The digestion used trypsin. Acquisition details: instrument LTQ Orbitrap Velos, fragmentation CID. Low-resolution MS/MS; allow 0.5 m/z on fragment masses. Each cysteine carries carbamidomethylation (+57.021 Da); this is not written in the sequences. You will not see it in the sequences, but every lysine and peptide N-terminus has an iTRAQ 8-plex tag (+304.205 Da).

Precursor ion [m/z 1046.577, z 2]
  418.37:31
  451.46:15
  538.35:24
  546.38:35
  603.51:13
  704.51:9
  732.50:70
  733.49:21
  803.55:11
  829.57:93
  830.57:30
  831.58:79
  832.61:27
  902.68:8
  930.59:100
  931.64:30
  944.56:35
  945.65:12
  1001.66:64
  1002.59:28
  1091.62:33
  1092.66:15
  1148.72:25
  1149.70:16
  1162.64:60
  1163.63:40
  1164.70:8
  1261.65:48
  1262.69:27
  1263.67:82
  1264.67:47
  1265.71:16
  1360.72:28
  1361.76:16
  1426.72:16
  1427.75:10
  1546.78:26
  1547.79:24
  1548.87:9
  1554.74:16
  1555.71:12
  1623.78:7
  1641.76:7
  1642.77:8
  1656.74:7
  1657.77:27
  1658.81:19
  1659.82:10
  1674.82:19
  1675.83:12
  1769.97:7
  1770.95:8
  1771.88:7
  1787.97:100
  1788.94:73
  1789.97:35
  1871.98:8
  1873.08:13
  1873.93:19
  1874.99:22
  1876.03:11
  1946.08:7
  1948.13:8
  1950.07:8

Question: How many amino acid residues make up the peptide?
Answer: Residues: 13.

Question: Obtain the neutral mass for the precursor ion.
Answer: Neutral mass: 2091.139 Da; formula: (m/z − 1.00728) × 2.

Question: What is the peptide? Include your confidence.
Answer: LQGEVVAFDYQSK, probability 99%

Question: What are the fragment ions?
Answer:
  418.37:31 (b1)
  451.46:15 (y1)
  538.35:24 (y2)
  546.38:35 (b2)
  603.51:13 (b3)
  704.51:9 (a4)
  732.50:70 (b4)
  733.49:21 (b4 iso1)
  803.55:11 (a5)
  829.57:93 (y4)
  830.57:30 (y4 iso1)
  831.58:79 (b5)
  832.61:27 (b5 iso1)
  902.68:8 (a6)
  930.59:100 (b6)
  931.64:30 (b6 iso1)
  944.56:35 (y5)
  945.65:12 (y5 iso1)
  1001.66:64 (b7)
  1002.59:28 (b7 iso1)
  1091.62:33 (y6)
  1092.66:15 (y6 iso1)
  1148.72:25 (b8)
  1149.70:16 (b8 iso1)
  1162.64:60 (y7)
  1163.63:40 (y7 iso1)
  1164.70:8 (?)
  1261.65:48 (y8)
  1262.69:27 (y8 iso1)
  1263.67:82 (b9)
  1264.67:47 (b9 iso1)
  1265.71:16 (?)
  1360.72:28 (y9)
  1361.76:16 (y9 iso1)
  1426.72:16 (b10)
  1427.75:10 (b10 iso1)
  1546.78:26 (y11)
  1547.79:24 (y11 iso1)
  1548.87:9 (?)
  1554.74:16 (b11)
  1555.71:12 (b11 iso1)
  1623.78:7 (b12-H2O)
  1641.76:7 (b12)
  1642.77:8 (b12 iso1)
  1656.74:7 (?)
  1657.77:27 (?)
  1658.81:19 (?)
  1659.82:10 (?)
  1674.82:19 (y12)
  1675.83:12 (y12 iso1)
  1769.97:7 (?)
  1770.95:8 (?)
  1771.88:7 (?)
  1787.97:100 (?)
  1788.94:73 (?)
  1789.97:35 (?)
  1871.98:8 (?)
  1873.08:13 (?)
  1873.93:19 (?)
  1874.99:22 (?)
  1876.03:11 (?)
  1946.08:7 (?)
  1948.13:8 (?)
  1950.07:8 (?)

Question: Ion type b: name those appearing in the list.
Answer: b1, b2, b3, b4, b5, b6, b7, b8, b9, b10, b11 and b12.

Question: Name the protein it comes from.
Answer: Protein LSM12 homolog (Lsm12, A6HJG9, Rattus norvegicus), residues 25 to 37.

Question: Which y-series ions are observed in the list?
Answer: y1, y2, y4, y5, y6, y7, y8, y9, y11 and y12.